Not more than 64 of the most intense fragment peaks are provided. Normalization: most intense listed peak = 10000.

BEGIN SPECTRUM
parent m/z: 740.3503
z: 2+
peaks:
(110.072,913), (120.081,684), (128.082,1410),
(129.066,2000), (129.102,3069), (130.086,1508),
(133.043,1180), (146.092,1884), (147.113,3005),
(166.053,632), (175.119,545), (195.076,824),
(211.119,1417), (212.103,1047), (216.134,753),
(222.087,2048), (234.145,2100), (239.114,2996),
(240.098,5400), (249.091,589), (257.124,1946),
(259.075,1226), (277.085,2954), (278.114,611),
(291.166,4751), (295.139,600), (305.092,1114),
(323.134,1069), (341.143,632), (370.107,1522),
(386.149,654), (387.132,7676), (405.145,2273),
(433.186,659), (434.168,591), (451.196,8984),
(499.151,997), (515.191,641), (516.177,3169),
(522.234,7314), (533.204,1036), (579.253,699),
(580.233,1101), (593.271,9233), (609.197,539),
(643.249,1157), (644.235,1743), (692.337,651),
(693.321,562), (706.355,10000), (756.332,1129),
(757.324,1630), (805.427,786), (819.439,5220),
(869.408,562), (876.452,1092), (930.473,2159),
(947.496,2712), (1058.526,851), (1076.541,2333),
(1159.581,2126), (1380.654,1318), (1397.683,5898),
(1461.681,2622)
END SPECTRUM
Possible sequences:
- QQM(ox)EQILAAC(cam)GSK, probability 99%
Mods: oxidation on M3 and carbamidomethylation on C10
Chemical formula: C59H102N18O22S2
Mass error: +0.2 ppm
Intensity explained: 75%
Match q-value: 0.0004
Neutral mass: 1478.686 Da
Peak identities:
129.10 y(1)-H2O
130.09 y(1)-NH3
133.04 Imm-C(cam)
147.11 y(1)
216.13 y(2)-H2O
234.15 y(2)
239.11 b(2)-H2O
240.10 b(2)-NH3
249.09 int M(ox)E-CO
257.12 b(2)
259.08 int M(ox)E-H2O
277.09 int M(ox)E
291.17 y(3)
305.09 int C(cam)GS
386.15 b(3)-H2O
387.13 b(3)-NH3
405.15 int QM(ox)E
433.19 y(4)-H2O
434.17 y(4)-NH3
451.20 y(4)
515.19 b(4)-H2O
516.18 b(4)-NH3
522.23 y(5)
533.20 b(4)
593.27 y(6)
643.25 b(5)-H2O
644.24 b(5)-NH3
706.36 y(7)
756.33 b(6)-H2O
757.32 b(6)-NH3
819.44 y(8)
930.47 y(9)-NH3
947.50 y(9)
1058.53 y(10)-H2O
1076.54 y(10)
1159.58 y(11)-CH4SO

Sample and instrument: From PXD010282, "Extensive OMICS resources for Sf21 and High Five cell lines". The study covers Spodoptera frugiperda and Trichoplusia ni. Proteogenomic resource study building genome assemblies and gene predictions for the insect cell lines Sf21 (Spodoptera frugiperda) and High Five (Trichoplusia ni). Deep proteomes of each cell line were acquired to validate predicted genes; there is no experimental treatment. The sample: strain: Sf21; material: cells; extract: tryptic peptides, high pH reversed-phase prefractionated; method: MaxQuant Andromeda peak list, HCD FTMS. Digestion of the proteins employed trypsin. The software merged each recognised isotope cluster into one peak at charge 1.